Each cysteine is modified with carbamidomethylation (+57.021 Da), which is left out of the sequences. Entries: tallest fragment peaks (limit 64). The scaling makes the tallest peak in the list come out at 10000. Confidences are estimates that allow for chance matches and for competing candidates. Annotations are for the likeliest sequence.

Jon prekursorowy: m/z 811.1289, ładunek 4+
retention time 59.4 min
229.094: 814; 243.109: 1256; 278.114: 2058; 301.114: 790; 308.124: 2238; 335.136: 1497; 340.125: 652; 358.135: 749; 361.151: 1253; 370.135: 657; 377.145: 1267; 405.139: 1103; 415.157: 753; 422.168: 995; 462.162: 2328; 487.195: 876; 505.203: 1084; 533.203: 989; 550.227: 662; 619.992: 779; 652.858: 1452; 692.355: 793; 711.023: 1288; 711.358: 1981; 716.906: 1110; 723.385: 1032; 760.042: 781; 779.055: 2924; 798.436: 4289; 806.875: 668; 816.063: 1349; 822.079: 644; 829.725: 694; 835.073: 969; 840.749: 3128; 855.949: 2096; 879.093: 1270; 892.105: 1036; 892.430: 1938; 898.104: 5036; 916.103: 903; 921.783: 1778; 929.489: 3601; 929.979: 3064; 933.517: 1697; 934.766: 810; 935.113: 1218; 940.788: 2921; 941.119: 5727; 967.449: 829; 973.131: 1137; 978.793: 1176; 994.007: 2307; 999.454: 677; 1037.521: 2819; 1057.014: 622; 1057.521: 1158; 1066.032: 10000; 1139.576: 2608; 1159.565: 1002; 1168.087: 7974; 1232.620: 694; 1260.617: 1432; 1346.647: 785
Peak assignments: 723.39 is y(6), 933.52 is y(8), 652.86 is y(11)²⁺, 716.91 is y(12)²⁺, 798.44 is y(13)²⁺, 855.95 is y(14)²⁺, 929.49 is y(15)²⁺, 619.99 is y(15)³⁺, 994.01 is y(16)²⁺, 1037.52 is y(17)²⁺, 1066.03 is y(18)²⁺, 711.02 is y(18)³⁺, 1139.58 is y(19)²⁺, 760.04 is y(19)³⁺, 1168.09 is y(20)²⁺, 779.06 is y(20)³⁺, 1260.62 is y(22)²⁺, 840.75 is y(22)³⁺, 879.09 is y(23)³⁺, 1346.65 is y(24)²⁺, 898.10 is y(24)³⁺, 921.78 is y(25)³⁺, 940.79 is y(26)³⁺, 978.79 is y(27)³⁺, 308.12 is b(3), 422.17 is b(4), 550.23 is b(6), 1057.52 is y(18)-NH3²⁺, 1159.57 is y(20)-NH3²⁺, 405.14 is b(4)-NH3, 462.16 is b(5)-NH3, 533.20 is b(6)-NH3, 806.88 is precursor-NH3⁴⁺, 243.11 is int NGA, 278.11 is int YN, 301.11 is int DGQ, 335.14 is int GYN, 358.14 is int GDGQ, 711.36 is y(18)³⁺ 13C, 941.12 is y(26)³⁺ 13C
Sequences that fit:
* SGYNGAGDGQGFGSEFDYKNRTPLGTVYQR [99%]
PTMs: none
Calculated monoisotopic mass: 3240.4861 Da
Precursor error: +0.1 ppm
Matched intensity: 78%
Bond coverage: 18 of 29
Source protein: Imm downregulated 23 (Esi_0085_0010, D7G7Q2)
Position in protein: 163-192
Protein's organism: Ectocarpus siliculosus
Precursor neutral mass: 3240.486 Da

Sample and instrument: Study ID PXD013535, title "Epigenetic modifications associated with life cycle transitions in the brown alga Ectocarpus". The sample material stems from Ectocarpus siliculosus. Recorded for this sample: strain: Ec32; material: histones from isolated nuclei; extract: acid-extracted histones, SDS-PAGE gel band, protease digest. The protease used was trypsin. For these measurements the instrument was Q Exactive HF-X and fragmentation was done by HCD.